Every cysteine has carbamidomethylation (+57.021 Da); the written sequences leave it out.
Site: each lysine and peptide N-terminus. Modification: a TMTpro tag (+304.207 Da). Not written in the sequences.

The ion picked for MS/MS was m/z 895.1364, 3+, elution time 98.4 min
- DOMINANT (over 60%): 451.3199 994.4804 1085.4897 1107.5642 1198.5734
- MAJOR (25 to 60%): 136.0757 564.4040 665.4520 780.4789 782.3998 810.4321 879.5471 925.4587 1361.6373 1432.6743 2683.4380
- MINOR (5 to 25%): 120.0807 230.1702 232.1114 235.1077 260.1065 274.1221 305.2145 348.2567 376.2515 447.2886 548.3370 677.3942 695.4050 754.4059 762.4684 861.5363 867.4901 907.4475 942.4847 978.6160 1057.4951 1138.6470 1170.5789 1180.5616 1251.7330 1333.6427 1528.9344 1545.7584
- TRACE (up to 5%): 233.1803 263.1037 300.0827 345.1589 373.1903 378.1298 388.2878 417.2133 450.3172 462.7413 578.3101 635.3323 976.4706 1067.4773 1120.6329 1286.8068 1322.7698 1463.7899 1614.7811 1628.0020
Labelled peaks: 451.32 y1; 564.40 y2; 665.45 y3; 780.48 y4; 879.55 y5; 978.62 y6; 1138.65 y7; 1251.73 y8; 1322.77 y9; 376.25 b1; 447.29 b2; 548.34 b3; 695.41 b4; 810.43 b5; 925.46 b6; 1085.49 b7; 1198.57 b8; 1361.64 b9; 1432.67 b10; 1545.76 b11; 762.47 y4-H2O; 861.54 y5-H2O; 1120.63 y7-H2O; 677.39 b4-H2O; 907.45 b6-H2O; 1067.48 b7-H2O; 1180.56 b8-H2O; 348.26 a1; 1057.50 a7; 1170.58 a8; 1333.64 a9; 232.11 int CV-CO; 235.11 int YA; 260.11 int CV; 263.10 int FD; 274.12 int CL; 345.16 int ALC; 373.19 int LCV; 378.13 int FDD; 120.08 Imm-F; 136.08 Imm-Y; 305.21 cleaved tag
Proposed sequence: AATFDDCLYALCVVDTIK (firm, 99%)
Formula: C107[13C]14H193N23[15N]4O36S2
Calculated mass: 2682.3894 Da
Error: -0.8 ppm
Share of listed intensity explained: 74%
Backbone bonds with an ion: 17 of 17
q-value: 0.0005
Protein match: Gfo/Idh/MocA-like oxidoreductase domain containing 1 (Gfod1, A0ABK0L8X2)
Protein positions: 334-351
Neutral mass: 2682.387 Da
Order not fixed by the main ion series: none

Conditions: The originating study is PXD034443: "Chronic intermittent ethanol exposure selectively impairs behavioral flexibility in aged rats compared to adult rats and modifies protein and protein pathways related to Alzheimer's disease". The specimen is from Rattus norvegicus. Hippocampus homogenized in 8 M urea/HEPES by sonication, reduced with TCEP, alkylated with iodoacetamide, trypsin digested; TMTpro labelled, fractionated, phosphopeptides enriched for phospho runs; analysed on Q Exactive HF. Experimental condition: material: hippocampus; time: aged (70 weeks old at start); tmt mix: ethanol gavage and water gavage rats; fraction: 3. Protease used: trypsin. Which instrument? Q Exactive HF.